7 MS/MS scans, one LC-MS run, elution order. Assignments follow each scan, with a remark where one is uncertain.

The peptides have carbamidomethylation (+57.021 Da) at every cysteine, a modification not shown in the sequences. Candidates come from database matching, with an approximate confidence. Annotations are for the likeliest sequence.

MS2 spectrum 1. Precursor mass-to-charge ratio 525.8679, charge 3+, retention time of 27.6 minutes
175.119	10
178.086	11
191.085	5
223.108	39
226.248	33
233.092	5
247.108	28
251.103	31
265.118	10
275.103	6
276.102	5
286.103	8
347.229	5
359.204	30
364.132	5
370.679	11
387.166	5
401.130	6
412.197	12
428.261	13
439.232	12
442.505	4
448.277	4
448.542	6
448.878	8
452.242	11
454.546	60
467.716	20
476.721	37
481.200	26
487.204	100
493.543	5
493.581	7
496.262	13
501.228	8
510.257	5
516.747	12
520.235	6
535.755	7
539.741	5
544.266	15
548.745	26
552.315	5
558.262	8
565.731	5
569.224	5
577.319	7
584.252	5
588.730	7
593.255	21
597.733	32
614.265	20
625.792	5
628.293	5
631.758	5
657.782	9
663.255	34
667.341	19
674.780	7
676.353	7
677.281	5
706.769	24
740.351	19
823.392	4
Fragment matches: {"175.119": "y(1)", "223.108": "a(2)", "233.092": "b(2)-H2O", "251.103": "b(2)", "276.102": "int. SMG", "359.204": "y(3)", "364.132": "b(3)-H2O", "370.679": "y(6)^2", "412.197": "y(7)-H3PO4^2", "442.505": "y(11)^3", "476.721": "y(8)-H3PO4^2", "496.262": "y(4)", "520.235": "y(9)-H3PO4^2", "548.745": "y(10)-H3PO4^2", "565.731": "y(10)-CH4SO^2", "569.224": "y(9)^2", "588.730": "y(10)-H2O^2", "597.733": "y(10)^2", "614.265": "y(11)-H3PO4^2", "657.782": "y(12)-H3PO4^2", "663.255": "y(11)^2", "676.353": "y(6)-CH4SO", "706.769": "y(12)^2", "740.351": "y(6)", "823.392": "y(7)-H3PO4"}
Possible identities:
* YSMGSET[Phospho]PM[Oxidation]HPSR (0.90)
From protein: Putative transcription elongation factor SPT5 homolog 1 (At4g08350, Q9STN3)
Protein's organism: Arabidopsis thaliana
Neutral mass: 1574.582 Da

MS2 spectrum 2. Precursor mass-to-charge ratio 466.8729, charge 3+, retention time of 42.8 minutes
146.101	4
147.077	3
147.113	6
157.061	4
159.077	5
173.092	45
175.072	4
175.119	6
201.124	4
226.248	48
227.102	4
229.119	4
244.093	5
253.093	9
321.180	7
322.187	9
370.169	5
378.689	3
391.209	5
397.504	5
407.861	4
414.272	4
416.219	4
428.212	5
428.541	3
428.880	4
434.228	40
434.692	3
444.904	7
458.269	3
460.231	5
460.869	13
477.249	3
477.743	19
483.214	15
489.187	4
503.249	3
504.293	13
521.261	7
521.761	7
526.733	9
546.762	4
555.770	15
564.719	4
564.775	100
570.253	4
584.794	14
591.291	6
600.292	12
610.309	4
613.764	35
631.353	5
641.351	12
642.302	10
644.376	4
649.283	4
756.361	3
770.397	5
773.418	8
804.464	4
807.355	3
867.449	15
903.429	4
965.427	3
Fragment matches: {"147.077": "int. SS-CO", "157.061": "int. SS-H2O", "159.077": "int. AS", "173.092": "b(2)", "175.072": "int. SS", "175.119": "y(1)", "227.102": "int. PE", "321.180": "y(5)-H3PO4^2", "322.187": "y(2)", "370.169": "y(5)^2", "391.209": "y(3)-H3PO4", "434.228": "y(7)-H3PO4^2", "434.692": "y(6)^2", "460.869": "p-H2O^3", "477.249": "int. PEHL", "477.743": "y(8)-H3PO4^2", "483.214": "y(7)^2", "489.187": "y(3)", "504.293": "y(4)-H3PO4", "521.261": "y(9)-H3PO4^2", "521.761": "y(9)-H3PO4^2 13C", "526.733": "y(8)^2", "564.775": "y(10)-H3PO4^2", "570.253": "y(9)^2", "600.292": "y(11)-H3PO4^2", "613.764": "y(10)^2", "641.351": "y(5)-H3PO4", "649.283": "y(11)^2", "770.397": "y(6)-H3PO4", "867.449": "y(7)-H3PO4", "965.427": "y(7)"}
Possible identities:
* TASSSPEHLS[Phospho]FR (0.99)
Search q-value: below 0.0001
Neutral mass: 1397.597 Da

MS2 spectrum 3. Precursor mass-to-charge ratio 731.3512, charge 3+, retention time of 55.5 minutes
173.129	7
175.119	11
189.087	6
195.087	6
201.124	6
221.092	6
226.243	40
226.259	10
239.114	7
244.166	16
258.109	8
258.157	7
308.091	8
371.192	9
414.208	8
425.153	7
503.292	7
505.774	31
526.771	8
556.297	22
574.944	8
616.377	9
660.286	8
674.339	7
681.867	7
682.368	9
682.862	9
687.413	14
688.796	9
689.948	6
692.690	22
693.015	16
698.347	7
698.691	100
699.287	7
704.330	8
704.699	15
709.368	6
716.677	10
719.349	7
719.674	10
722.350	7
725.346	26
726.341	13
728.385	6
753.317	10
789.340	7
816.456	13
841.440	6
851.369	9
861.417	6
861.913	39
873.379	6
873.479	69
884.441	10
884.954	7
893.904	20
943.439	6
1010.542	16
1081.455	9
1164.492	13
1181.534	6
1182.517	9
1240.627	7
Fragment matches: {"175.119": "y(1)", "195.087": "int. HG", "239.114": "int. TH", "258.109": "int. GEA", "258.157": "b(2)", "371.192": "int. GEAL", "414.208": "b(4)-H3PO4", "425.153": "b(3)", "503.292": "y(4)", "505.774": "y(9)^2", "556.297": "y(10)^2", "616.377": "y(5)", "660.286": "b(11)^2", "687.413": "y(6)", "688.796": "b(12)^2", "698.691": "p-H3PO4^3", "704.330": "b(13)-H3PO4^2", "725.346": "p-H2O^3", "753.317": "b(13)^2", "816.456": "y(7)", "851.369": "b(7)", "873.479": "y(8)", "884.441": "y(16)^2", "1010.542": "y(9)", "1081.455": "b(9)", "1164.492": "b(10)-H2O", "1182.517": "b(10)", "1240.627": "y(11)"}
Possible identities:
* TRS[Phospho]SPELTETHGEALLQSR (0.50)
* TRSS[Phospho]PELTETHGEALLQSR (0.45)
Neutral mass: 2191.032 Da

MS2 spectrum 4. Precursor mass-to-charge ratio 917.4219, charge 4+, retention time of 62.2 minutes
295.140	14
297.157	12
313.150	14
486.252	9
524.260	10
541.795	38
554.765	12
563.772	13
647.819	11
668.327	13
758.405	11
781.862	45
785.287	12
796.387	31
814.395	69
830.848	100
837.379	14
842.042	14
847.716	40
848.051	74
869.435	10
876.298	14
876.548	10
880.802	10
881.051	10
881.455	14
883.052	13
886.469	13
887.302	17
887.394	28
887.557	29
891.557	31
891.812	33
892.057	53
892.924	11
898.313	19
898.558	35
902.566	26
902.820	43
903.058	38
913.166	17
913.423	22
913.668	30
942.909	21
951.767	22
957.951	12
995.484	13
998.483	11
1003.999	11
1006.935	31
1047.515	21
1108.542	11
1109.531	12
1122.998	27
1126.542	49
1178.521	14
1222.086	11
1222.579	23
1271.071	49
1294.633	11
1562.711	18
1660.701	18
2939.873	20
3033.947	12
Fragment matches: {"295.140": "int. QPS-H2O", "297.157": "int. QPA", "313.150": "int. QPS", "486.252": "b(4)", "524.260": "y(9)^2", "554.765": "b(10)-H2O^2", "563.772": "b(10)^2", "647.819": "b(12)^2", "668.327": "b(6)-H2O", "781.862": "y(14)-H3PO4^2", "796.387": "b(7)-H2O", "814.395": "b(7)", "830.848": "y(14)^2", "837.379": "y(7)", "847.716": "y(22)^3", "848.051": "y(22)^3 13C", "887.394": "y(15)^2", "892.924": "p-H3PO4^4", "913.166": "p-NH3^4", "913.423": "p-NH3^4 13C", "913.668": "p-NH3^4 13C2", "942.909": "y(16)-NH3^2", "951.767": "y(25)^3", "995.484": "b(18)-NH3^2", "998.483": "b(9)", "1003.999": "b(18)^2", "1006.935": "y(17)-NH3^2", "1047.515": "y(9)", "1122.998": "y(19)^2", "1126.542": "b(10)", "1178.521": "y(20)-NH3^2", "1222.086": "y(22)-H3PO4^2", "1222.579": "y(22)-H3PO4^2 13C", "1271.071": "y(22)^2", "1294.633": "b(12)", "1562.711": "y(14)-H3PO4", "1660.701": "y(14)"}
Possible identities:
* EKVEAEQPSQPAQSQQQLPEGYS[Phospho]PIHSSEYSK (0.90)
From protein: Binding partner of ACD11 1 (BPA1, Q9LFD5)
Protein's organism: Arabidopsis thaliana
Neutral mass: 3665.658 Da

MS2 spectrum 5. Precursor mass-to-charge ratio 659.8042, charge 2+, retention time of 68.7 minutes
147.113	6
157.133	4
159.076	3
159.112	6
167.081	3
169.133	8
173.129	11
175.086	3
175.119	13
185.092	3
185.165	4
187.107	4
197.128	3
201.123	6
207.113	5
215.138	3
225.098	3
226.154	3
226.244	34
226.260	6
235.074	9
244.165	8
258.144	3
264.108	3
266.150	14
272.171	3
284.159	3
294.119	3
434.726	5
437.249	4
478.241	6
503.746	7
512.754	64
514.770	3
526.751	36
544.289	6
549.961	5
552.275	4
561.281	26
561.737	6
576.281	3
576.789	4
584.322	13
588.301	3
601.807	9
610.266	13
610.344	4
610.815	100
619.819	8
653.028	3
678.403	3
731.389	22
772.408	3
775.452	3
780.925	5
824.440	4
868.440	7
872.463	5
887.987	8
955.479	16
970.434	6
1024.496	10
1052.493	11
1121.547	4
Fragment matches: {"169.133": "a(2)", "175.119": "y(1)", "197.128": "b(2)", "225.098": "int. SH", "266.150": "b(3)-H3PO4", "434.726": "y(6)^2", "437.249": "y(3)", "478.241": "y(7)^2", "512.754": "y(8)-H3PO4^2", "561.281": "y(9)-H3PO4^2", "561.737": "y(8)^2", "584.322": "y(4)", "610.266": "y(9)^2", "610.815": "p-H3PO4^2", "731.389": "y(5)", "868.440": "y(6)", "955.479": "y(7)", "1024.496": "y(8)-H3PO4", "1121.547": "y(9)-H3PO4"}
Possible identities:
* VPS[Phospho]SHFFYVR (0.99)
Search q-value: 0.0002
Neutral mass: 1317.594 Da

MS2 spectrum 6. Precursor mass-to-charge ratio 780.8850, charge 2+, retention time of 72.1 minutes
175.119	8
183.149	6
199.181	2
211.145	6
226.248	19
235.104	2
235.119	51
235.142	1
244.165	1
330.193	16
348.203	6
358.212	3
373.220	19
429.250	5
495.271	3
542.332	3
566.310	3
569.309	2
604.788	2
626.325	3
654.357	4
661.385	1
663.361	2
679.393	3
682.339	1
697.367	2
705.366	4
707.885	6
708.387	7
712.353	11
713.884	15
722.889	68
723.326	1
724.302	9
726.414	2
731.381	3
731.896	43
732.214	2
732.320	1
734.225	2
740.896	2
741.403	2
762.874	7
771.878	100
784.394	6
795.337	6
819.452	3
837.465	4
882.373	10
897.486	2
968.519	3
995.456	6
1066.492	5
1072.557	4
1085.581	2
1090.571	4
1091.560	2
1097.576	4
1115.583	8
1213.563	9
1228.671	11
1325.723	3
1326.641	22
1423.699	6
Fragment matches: {"175.119": "y(1)", "183.149": "int. PL-CO", "211.145": "int. PL", "235.119": "b(2)", "330.193": "b(3)-H2O", "348.203": "b(3)", "358.212": "int. PLF", "373.220": "y(3)", "429.250": "int. PLFA", "495.271": "b(4)", "542.332": "int. PLFAI", "566.310": "b(5)", "626.325": "y(6)-H3PO4", "661.385": "b(6)-H2O", "663.361": "y(13)-H3PO4^2", "679.393": "b(6)", "697.367": "y(7)-H3PO4", "712.353": "y(13)^2", "724.302": "y(6)", "731.896": "p-H3PO4^2", "771.878": "p-H2O^2", "784.394": "y(8)-H3PO4", "795.337": "y(7)", "819.452": "b(8)-H2O", "837.465": "b(8)", "882.373": "y(8)", "897.486": "y(9)-H3PO4", "968.519": "y(10)-H3PO4", "995.456": "y(9)", "1066.492": "y(10)", "1090.571": "b(11)-H3PO4", "1115.583": "y(11)-H3PO4", "1213.563": "y(11)", "1228.671": "y(12)-H3PO4", "1325.723": "y(13)-H3PO4", "1326.641": "y(12)", "1423.699": "y(13)"}
Possible identities:
* HPLFAISAPSS[Phospho]PTR (0.85)
* HPLFAISAPS[Phospho]SPTR (0.15)
Neutral mass: 1559.755 Da

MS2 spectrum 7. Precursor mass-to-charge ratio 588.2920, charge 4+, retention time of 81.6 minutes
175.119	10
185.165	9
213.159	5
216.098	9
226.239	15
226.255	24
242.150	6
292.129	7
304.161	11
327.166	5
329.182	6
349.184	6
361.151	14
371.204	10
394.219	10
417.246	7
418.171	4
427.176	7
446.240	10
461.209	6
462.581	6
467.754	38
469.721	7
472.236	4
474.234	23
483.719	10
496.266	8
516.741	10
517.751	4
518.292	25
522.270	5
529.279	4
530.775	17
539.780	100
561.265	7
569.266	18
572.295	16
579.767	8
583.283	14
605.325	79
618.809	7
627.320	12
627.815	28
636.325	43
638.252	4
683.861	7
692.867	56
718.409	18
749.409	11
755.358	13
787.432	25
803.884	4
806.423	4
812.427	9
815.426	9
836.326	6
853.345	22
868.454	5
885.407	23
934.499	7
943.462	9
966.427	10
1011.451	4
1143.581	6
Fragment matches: {"329.182": "int. TNI", "361.151": "b(6)-H2O^2", "371.204": "y(3)", "418.171": "b(7)-H2O^2", "427.176": "b(7)^2", "472.236": "y(8)^2", "483.719": "b(8)^2", "572.295": "y(10)^2", "583.283": "y(5)", "627.320": "y(11)-H2O^2", "627.815": "y(11)-NH3^2", "636.325": "y(11)^2", "638.252": "b(5)", "683.861": "y(12)-H2O^2", "692.867": "y(12)^2", "749.409": "y(13)^2", "806.423": "y(14)^2", "812.427": "y(7)", "836.326": "b(7)-NH3", "853.345": "b(7)", "868.454": "b(8)-H3PO4", "943.462": "y(8)", "966.427": "b(8)", "1143.581": "y(10)"}
Possible identities:
* NKS[Phospho]VETNILQSLMTKPDHSK (0.98)
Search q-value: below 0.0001
Neutral mass: 2349.139 Da

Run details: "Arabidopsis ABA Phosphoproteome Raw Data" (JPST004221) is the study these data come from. The sample was prepared from Arabidopsis thaliana. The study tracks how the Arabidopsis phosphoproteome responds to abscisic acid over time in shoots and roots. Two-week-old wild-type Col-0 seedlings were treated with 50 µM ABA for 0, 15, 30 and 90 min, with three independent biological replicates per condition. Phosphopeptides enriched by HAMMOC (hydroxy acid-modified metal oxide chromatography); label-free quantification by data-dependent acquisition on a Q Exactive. Recorded for this sample: strain: Col-0; genotype: wild type; material: shoot; treatment: abscisic acid (ABA); dose: 50 µM; time: 90 min; extract: phosphopeptide enrichment (HAMMOC). enzyme=trypsin. Spectra from Q Exactive, fragmentation method HCD.